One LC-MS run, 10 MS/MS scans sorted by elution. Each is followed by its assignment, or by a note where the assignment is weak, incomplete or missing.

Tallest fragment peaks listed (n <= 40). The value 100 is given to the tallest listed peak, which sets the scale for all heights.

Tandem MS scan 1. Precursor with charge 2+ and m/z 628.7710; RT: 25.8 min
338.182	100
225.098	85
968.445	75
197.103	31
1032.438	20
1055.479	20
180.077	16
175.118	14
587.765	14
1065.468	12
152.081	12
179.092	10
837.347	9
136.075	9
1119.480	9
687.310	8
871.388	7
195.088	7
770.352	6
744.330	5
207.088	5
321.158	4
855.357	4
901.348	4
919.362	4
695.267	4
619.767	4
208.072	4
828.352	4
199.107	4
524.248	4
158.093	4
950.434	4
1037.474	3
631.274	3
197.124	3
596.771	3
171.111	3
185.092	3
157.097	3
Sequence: HSPTM(+15.99)YADYR [very high]
Calculated monoisotopic mass: 1255.5292 Da
Precursor error: -1.4 ppm
Intensity explained: 79%
Protein match: Malate dehydrogenase (mdh, Q1LKG0)
Neutral mass: 1255.527 Da
Peak annotations:
338.182	100 = y2
225.098	85 = b2
968.445	75 = y8-CH4SO
197.103	31 = a2
1032.438	20 = y8
1055.479	20 = y9-CH4SO
180.077	16 = ?
175.118	14 = y1
587.765	14 = ?
1065.468	12 = ?
152.081	12 = ?
179.092	10 = ?
837.347	9 = ?
136.075	9 = Imm-Y
1119.480	9 = y9
687.310	8 = y5
871.388	7 = y7-CH4SO
195.088	7 = ?
770.352	6 = ?
744.330	5 = ?
207.088	5 = b2-H2O
321.158	4 = y2-NH3
855.357	4 = b8-CH4SO
901.348	4 = b8-H2O
919.362	4 = b8
695.267	4 = PTM(+15.99)YAD internal
619.767	4 = precursor-H2O 2+
208.072	4 = ?
828.352	4 = ?
199.107	4 = PT internal
524.248	4 = y4
158.093	4 = y1-NH3
950.434	4 = ?
1037.474	3 = ?
631.274	3 = ?
197.124	3 = ?
596.771	3 = precursor-CH4SO 2+
171.111	3 = PT-CO internal
185.092	3 = SP internal
157.097	3 = SP-CO internal

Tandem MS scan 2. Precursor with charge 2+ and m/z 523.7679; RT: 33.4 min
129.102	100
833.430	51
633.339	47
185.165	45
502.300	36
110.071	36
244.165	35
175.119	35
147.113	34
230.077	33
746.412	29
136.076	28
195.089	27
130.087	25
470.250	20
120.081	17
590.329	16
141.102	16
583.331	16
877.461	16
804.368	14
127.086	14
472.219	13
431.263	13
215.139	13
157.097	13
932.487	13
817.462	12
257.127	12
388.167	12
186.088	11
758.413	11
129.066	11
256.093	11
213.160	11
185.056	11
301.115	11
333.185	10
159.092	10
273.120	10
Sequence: NN(+0.98)AIMAGQVK [high] or N(+0.98)NAIMAGQVK [very low]
Positional isomers that this scan does not fully resolve.
Calculated monoisotopic mass: 1045.5226 Da
Precursor error: -1.3 ppm
Intensity explained: 40%
Protein match: Cytochrome c553 (Rmet_0988, Q1LPQ2)
Neutral mass: 1045.521 Da
Peak annotations under the best match:
129.102	100 = y1-H2O
833.430	51 = ?
633.339	47 = y6
185.165	45 = ?
502.300	36 = y5
110.071	36 = ?
244.165	35 = ?
175.119	35 = ?
147.113	34 = y1
230.077	33 = b2
746.412	29 = ?
136.076	28 = ?
195.089	27 = ?
130.087	25 = y1-NH3
470.250	20 = ?
120.081	17 = ?
590.329	16 = ?
141.102	16 = ?
583.331	16 = ?
877.461	16 = ?
804.368	14 = ?
127.086	14 = ?
472.219	13 = ?
431.263	13 = y4
215.139	13 = ?
157.097	13 = ?
932.487	13 = y9
817.462	12 = y8
257.127	12 = AGQ internal
388.167	12 = MAGQ internal
186.088	11 = ?
758.413	11 = ?
129.066	11 = ?
256.093	11 = ?
213.160	11 = ?
185.056	11 = ?
301.115	11 = b3
333.185	10 = ?
159.092	10 = ?
273.120	10 = a3

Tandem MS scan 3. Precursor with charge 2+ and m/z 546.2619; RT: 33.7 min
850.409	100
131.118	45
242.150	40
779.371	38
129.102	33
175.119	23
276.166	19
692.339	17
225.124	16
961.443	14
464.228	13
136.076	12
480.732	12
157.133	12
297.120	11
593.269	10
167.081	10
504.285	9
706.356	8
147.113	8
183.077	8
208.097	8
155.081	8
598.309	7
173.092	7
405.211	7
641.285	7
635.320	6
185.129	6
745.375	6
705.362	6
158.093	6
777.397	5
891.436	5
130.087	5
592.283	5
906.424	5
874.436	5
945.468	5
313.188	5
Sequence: EANALQ(+0.98)GTMR [very high]
Calculated monoisotopic mass: 1090.5077 Da
Precursor error: +1.4 ppm
Intensity explained: 17%
Protein match: Large ribosomal subunit protein uL6 (rplF, Q1LI52)
Neutral mass: 1090.509 Da
Peak annotations:
850.409	100 = ?
131.118	45 = ?
242.150	40 = ?
779.371	38 = ?
129.102	33 = ?
175.119	23 = y1
276.166	19 = ?
692.339	17 = ?
225.124	16 = ?
961.443	14 = ?
464.228	13 = y4
136.076	12 = ?
480.732	12 = ?
157.133	12 = ?
297.120	11 = b3-H2O
593.269	10 = y5
167.081	10 = ?
504.285	9 = ?
706.356	8 = y6
147.113	8 = ?
183.077	8 = b2-H2O
208.097	8 = ?
155.081	8 = ?
598.309	7 = ?
173.092	7 = a2
405.211	7 = ?
641.285	7 = ?
635.320	6 = ?
185.129	6 = ?
745.375	6 = ?
705.362	6 = ?
158.093	6 = y1-NH3
777.397	5 = y7
891.436	5 = y8
130.087	5 = ?
592.283	5 = ?
906.424	5 = ?
874.436	5 = ?
945.468	5 = ?
313.188	5 = ?

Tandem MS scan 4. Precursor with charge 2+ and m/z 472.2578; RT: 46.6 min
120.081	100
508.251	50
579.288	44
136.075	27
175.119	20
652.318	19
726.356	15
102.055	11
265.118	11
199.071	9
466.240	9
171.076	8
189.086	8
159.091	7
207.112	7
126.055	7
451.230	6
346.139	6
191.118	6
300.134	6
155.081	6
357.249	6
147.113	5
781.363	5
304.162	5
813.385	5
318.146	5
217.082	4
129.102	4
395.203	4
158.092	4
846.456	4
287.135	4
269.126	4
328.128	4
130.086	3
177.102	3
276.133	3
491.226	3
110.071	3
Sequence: PGISDDIVK [low] or PGLAESELK [very low]
Different peptides fit this precursor.
Neutral mass: 942.501 Da
Peak annotations under the best match:
120.081	100 = ?
508.251	50 = ?
579.288	44 = ?
136.075	27 = ?
175.119	20 = ?
652.318	19 = ?
726.356	15 = ?
102.055	11 = ?
265.118	11 = ?
199.071	9 = ?
466.240	9 = ?
171.076	8 = ?
189.086	8 = ?
159.091	7 = ?
207.112	7 = ?
126.055	7 = ?
451.230	6 = ?
346.139	6 = ?
191.118	6 = ?
300.134	6 = ?
155.081	6 = b2
357.249	6 = ?
147.113	5 = y1
781.363	5 = ?
304.162	5 = ?
813.385	5 = ?
318.146	5 = ?
217.082	4 = ?
129.102	4 = y1-H2O
395.203	4 = ?
158.092	4 = ?
846.456	4 = y8
287.135	4 = ?
269.126	4 = ?
328.128	4 = ?
130.086	3 = y1-NH3
177.102	3 = ?
276.133	3 = ?
491.226	3 = ?
110.071	3 = ?

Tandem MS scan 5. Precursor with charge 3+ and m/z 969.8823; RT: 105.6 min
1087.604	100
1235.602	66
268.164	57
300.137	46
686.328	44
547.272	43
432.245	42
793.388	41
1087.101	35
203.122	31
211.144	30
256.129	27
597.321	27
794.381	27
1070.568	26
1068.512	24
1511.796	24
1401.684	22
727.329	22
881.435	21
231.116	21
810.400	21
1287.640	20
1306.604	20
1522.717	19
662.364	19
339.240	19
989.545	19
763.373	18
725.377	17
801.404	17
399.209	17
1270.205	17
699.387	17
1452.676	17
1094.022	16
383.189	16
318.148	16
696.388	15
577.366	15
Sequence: none found
Neutral mass: 2906.625 Da

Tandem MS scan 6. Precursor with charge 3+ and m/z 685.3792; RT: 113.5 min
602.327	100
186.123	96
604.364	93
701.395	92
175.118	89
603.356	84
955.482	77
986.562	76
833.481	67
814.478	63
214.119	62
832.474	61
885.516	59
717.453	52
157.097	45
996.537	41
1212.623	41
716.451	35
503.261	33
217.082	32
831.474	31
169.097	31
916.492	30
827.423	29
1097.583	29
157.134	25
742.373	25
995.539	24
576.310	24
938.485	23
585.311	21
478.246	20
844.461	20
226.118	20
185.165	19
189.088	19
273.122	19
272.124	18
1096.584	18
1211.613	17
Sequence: NVLK(+57.02)EGEQITALVVNVDR [moderate]
Neutral mass: 2053.116 Da
Peak annotations:
602.327	100 = y5
186.123	96 = a2
604.364	93 = ?
701.395	92 = y6
175.118	89 = y1
603.356	84 = ?
955.482	77 = b8
986.562	76 = y9
833.481	67 = ?
814.478	63 = y7
214.119	62 = b2
832.474	61 = ?
885.516	59 = y8
717.453	52 = ?
157.097	45 = ?
996.537	41 = ?
1212.623	41 = ?
716.451	35 = ?
503.261	33 = y4
217.082	32 = ?
831.474	31 = ?
169.097	31 = ?
916.492	30 = ?
827.423	29 = b7
1097.583	29 = ?
157.134	25 = ?
742.373	25 = ?
995.539	24 = ?
576.310	24 = b10-H2O 2+
938.485	23 = ?
585.311	21 = b10 2+
478.246	20 = b8 2+
844.461	20 = ?
226.118	20 = ?
185.165	19 = ?
189.088	19 = ?
273.122	19 = y2-NH3
272.124	18 = ?
1096.584	18 = ?
1211.613	17 = ?

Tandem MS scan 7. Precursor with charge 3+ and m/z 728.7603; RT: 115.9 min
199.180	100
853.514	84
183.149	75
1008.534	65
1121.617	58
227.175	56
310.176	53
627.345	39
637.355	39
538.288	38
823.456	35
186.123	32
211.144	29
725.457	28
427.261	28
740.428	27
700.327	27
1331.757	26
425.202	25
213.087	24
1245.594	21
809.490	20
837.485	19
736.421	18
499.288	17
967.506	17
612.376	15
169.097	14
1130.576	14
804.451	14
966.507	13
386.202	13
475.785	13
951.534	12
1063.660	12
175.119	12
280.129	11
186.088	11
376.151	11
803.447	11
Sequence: ILAEK(+57.02)LQPILGQSVVLDYK [low] or ILAE(+57.02)KLQPILGQSVVLDYK [very low]
Positional isomers that this scan does not fully resolve.
Neutral mass: 2183.259 Da
Peak annotations under the best match:
199.180	100 = a2
853.514	84 = b7
183.149	75 = PI-CO internal
1008.534	65 = y9
1121.617	58 = y10
227.175	56 = b2
310.176	53 = y2
627.345	39 = ?
637.355	39 = y5
538.288	38 = y4
823.456	35 = y7
186.123	32 = ?
211.144	29 = PI internal
725.457	28 = b6
427.261	28 = ?
740.428	27 = ?
700.327	27 = ?
1331.757	26 = y12
425.202	25 = y3
213.087	24 = ?
1245.594	21 = ?
809.490	20 = ?
837.485	19 = ?
736.421	18 = y6
499.288	17 = LAEK(+57.02) internal
967.506	17 = ?
612.376	15 = b5
169.097	14 = ?
1130.576	14 = ?
804.451	14 = ?
966.507	13 = ?
386.202	13 = AEK(+57.02) internal
475.785	13 = b8 2+
951.534	12 = ?
1063.660	12 = b9
175.119	12 = ?
280.129	11 = ?
186.088	11 = GQ internal
376.151	11 = ?
803.447	11 = ?

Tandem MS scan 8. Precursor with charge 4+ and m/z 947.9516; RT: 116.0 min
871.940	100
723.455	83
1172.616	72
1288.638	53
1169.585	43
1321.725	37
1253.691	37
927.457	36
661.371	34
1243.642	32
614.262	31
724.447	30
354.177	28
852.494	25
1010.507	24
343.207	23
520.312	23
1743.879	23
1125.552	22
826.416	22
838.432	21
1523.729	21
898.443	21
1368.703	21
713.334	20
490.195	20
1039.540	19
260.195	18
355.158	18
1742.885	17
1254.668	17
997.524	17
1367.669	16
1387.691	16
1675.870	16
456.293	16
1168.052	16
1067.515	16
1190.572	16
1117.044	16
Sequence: no confident match
Neutral mass: 3787.777 Da

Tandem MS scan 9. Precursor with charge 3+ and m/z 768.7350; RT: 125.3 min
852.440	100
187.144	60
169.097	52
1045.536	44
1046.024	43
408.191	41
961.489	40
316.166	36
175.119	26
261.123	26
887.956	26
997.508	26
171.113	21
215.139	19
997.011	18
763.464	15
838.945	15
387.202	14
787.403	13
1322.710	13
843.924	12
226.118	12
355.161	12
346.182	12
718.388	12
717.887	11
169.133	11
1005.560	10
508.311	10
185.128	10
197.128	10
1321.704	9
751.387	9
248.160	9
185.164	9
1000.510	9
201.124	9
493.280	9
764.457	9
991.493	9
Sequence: TIPAFAPGDTVIVNVNVVEGNR with a sodium ion in place of a proton (+21.982 Da); the site is not settled [low]
Neutral mass: 2303.183 Da
Peak annotations:
852.440	100 = y16 2+
187.144	60 = a2
169.097	52 = PA internal
1045.536	44 = y20 2+
1046.024	43 = ?
408.191	41 = ?
961.489	40 = y18 2+
316.166	36 = PAF internal
175.119	26 = y1
261.123	26 = ?
887.956	26 = y17 2+
997.508	26 = y19 2+ isotope
171.113	21 = ?
215.139	19 = b2
997.011	18 = y19 2+
763.464	15 = ?
838.945	15 = ?
387.202	14 = PAFA internal
787.403	13 = y7
1322.710	13 = ?
843.924	12 = y16-NH3 2+
226.118	12 = APG internal
355.161	12 = ?
346.182	12 = y3
718.388	12 = ?
717.887	11 = ?
169.133	11 = ?
1005.560	10 = ?
508.311	10 = ?
185.128	10 = ?
197.128	10 = b2-H2O
1321.704	9 = ?
751.387	9 = ?
248.160	9 = ?
185.164	9 = ?
1000.510	9 = y9
201.124	9 = TV internal
493.280	9 = ?
764.457	9 = ?
991.493	9 = ?

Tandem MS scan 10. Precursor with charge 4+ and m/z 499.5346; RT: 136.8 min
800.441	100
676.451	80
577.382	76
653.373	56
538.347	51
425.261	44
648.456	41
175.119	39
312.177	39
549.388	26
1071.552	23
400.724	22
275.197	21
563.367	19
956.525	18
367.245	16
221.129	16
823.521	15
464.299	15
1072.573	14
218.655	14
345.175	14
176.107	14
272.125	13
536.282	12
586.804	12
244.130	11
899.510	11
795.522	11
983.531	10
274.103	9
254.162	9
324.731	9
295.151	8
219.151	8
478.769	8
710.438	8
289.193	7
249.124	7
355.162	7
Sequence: LPRPLVFTN(+0.98)GVFDILHR [very high]
Calculated monoisotopic mass: 1994.1102 Da
Precursor error: -0.4 ppm
Intensity explained: 87%
Protein match: D-glycero-beta-D-manno-heptose 1-phosphate adenylyltransferase (hldC, Q1LSB4)
Neutral mass: 1994.109 Da
Peak annotations:
800.441	100 = y6
676.451	80 = b6
577.382	76 = b5
653.373	56 = y5
538.347	51 = y4
425.261	44 = y3
648.456	41 = a6
175.119	39 = y1
312.177	39 = y2
549.388	26 = a5
1071.552	23 = y9
400.724	22 = y6 2+
275.197	21 = ?
563.367	19 = PRPLV internal
956.525	18 = y8
367.245	16 = b3
221.129	16 = FT-CO internal
823.521	15 = b7
464.299	15 = b4
1072.573	14 = ?
218.655	14 = ?
345.175	14 = ?
176.107	14 = ?
272.125	13 = N(+0.98)GV internal
536.282	12 = y9 2+
586.804	12 = y10 2+
244.130	11 = ?
899.510	11 = y7
795.522	11 = a7
983.531	10 = ?
274.103	9 = TN(+0.98)G internal
254.162	9 = PR internal
324.731	9 = ?
295.151	8 = y2-NH3
219.151	8 = ?
478.769	8 = y8 2+
710.438	8 = PRPLVF internal
289.193	7 = b5 2+
249.124	7 = FT internal
355.162	7 = ?

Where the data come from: Sampled organism(s): Cupriavidus metallidurans CH34. Sample details: medium: Tris-buffered mineral salt medium with sodium gluconate. The proteins were cleaved with trypsin. Precursors were fragmented using HCD; instrument: Orbitrap Exploris 480.